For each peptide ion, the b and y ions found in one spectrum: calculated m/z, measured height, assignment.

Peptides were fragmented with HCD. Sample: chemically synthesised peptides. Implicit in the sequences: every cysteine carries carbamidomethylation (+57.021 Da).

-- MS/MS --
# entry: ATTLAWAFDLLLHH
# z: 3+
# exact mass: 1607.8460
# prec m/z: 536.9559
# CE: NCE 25
peak 156.077 / 23.0 <y1>
peak 173.092 / 54.0 <b2>
peak 260.156 / 5.0 <y4^2>
peak 274.140 / 6.0 <b3>
peak 293.136 / 16.0 <y2>
peak 316.698 / 9.0 <y5^2>
peak 374.211 / 8.0 <y6^2>
peak 387.224 / 7.0 <b4>
peak 406.220 / 31.0 <y3>
peak 447.745 / 16.0 <y7^2>
peak 458.261 / 5.0 <b5>
peak 483.264 / 14.0 <y8^2>
peak 519.304 / 36.0 <y4>
peak 576.303 / 52.0 <y9^2>
peak 611.822 / 100.0 <y10^2>
peak 632.388 / 19.0 <y5>
peak 644.340 / 2.0 <b6>
peak 668.364 / 48.0 <y11^2>
peak 715.377 / 2.0 <b7>
peak 718.888 / 95.0 <y12^2>
peak 747.415 / 30.0 <y6>
peak 769.412 / 12.0 <y13^2>
peak 894.483 / 27.0 <y7>
peak 965.520 / 28.0 <y8>
peak 1151.600 / 10.0 <y9>
peak 1222.637 / 8.0 <y10>

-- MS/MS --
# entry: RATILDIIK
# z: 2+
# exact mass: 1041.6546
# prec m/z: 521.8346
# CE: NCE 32
peak 147.113 / 35.0 <y1>
peak 260.197 / 19.0 <y2>
peak 278.184 / 2.0 <b5^2>
peak 335.698 / 4.0 <b6^2>
peak 373.281 / 11.0 <y3>
peak 392.240 / 2.0 <b7^2>
peak 442.277 / 6.0 <b4>
peak 488.308 / 2.0 <y4>
peak 555.361 / 4.0 <b5>
peak 670.388 / 100.0 <b6>
peak 783.472 / 61.0 <b7>
peak 886.561 / 1.0 <y8>
peak 896.556 / 28.0 <b8>

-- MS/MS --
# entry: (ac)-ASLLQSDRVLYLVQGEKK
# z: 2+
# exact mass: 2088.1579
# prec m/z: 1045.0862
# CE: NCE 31
peak 147.113 / 40.0 <y1>
peak 201.087 / 13.0 <b2>
peak 275.208 / 100.0 <y2>
peak 314.171 / 65.0 <b3>
peak 404.250 / 19.0 <y3>
peak 427.255 / 28.0 <b4>
peak 461.272 / 82.0 <y4>
peak 563.317 / 21.0 <b10^2>
peak 589.330 / 56.0 <y5>
peak 644.848 / 14.0 <b11^2>
peak 666.904 / 57.0 <y11^2>
peak 688.399 / 43.0 <y6>
peak 701.390 / 10.0 <b12^2>
peak 801.483 / 28.0 <y7>
peak 888.504 / 9.0 <y15^2>
peak 913.474 / 19.0 <b8>
peak 964.546 / 22.0 <y8>
peak 988.562 / 22.0 <y17^2>
peak 1012.542 / 44.0 <b9>
peak 1125.626 / 61.0 <b10>
peak 1288.690 / 61.0 <b11>
peak 1401.774 / 62.0 <b12>
peak 1500.842 / 73.0 <b13>
peak 1628.901 / 36.0 <b14>
peak 1685.922 / 12.0 <b15>
peak 1814.965 / 24.0 <b16>